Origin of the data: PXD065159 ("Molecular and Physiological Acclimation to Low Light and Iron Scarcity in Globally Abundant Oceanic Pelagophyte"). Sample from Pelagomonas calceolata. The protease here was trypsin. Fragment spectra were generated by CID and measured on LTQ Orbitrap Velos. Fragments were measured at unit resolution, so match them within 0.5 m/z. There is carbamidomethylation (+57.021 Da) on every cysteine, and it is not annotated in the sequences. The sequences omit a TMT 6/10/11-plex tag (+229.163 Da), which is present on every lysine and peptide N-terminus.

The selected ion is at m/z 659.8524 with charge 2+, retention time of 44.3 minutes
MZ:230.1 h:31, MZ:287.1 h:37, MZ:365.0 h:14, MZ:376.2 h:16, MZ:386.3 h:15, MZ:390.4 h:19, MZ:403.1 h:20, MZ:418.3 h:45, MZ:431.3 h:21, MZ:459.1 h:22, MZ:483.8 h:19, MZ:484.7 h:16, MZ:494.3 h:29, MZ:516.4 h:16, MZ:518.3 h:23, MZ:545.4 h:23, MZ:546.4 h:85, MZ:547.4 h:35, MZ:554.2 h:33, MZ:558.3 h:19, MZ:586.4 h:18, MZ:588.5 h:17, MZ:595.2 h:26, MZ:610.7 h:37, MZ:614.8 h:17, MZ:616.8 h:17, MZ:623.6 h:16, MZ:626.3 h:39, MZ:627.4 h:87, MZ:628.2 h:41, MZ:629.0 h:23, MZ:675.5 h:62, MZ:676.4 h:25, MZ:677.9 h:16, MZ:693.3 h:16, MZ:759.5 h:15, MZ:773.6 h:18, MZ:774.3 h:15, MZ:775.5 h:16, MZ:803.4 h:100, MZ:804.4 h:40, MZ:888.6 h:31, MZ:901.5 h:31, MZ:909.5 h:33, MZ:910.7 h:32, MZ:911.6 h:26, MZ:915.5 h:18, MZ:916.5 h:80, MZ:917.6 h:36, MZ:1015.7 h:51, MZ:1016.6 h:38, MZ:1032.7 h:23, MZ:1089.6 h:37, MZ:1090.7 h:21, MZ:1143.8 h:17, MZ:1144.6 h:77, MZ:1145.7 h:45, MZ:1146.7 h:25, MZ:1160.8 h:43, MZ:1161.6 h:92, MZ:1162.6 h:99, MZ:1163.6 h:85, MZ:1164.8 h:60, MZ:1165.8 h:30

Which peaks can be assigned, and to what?
m/z 403.1: y3+ +VER
m/z 516.4: y4+ +L
m/z 773.6: y6+ +EQ
m/z 901.5: y7+ +Q
m/z 1032.7: y8+ +M
m/z 287.1: b1+ +G
m/z 418.3: b2+ +M
m/z 546.4: b3+ +Q
m/z 675.5: b4+ +E
m/z 803.4: b5+ +Q
m/z 916.5: b6+ +L
m/z 1015.7: b7+ +V
m/z 1144.6: b8+ +E
m/z 386.3: y3-NH3+
m/z 390.4: a2+
m/z 518.3: a3+
m/z 547.4: b3+ iso1
m/z 676.4: b4+ iso1
m/z 804.4: b5+ iso1
m/z 917.6: b6+ iso1
m/z 1016.6: b7+ iso1
m/z 1145.7: b8+ iso1

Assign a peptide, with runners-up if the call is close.
1) GMQEQLVER: 0.99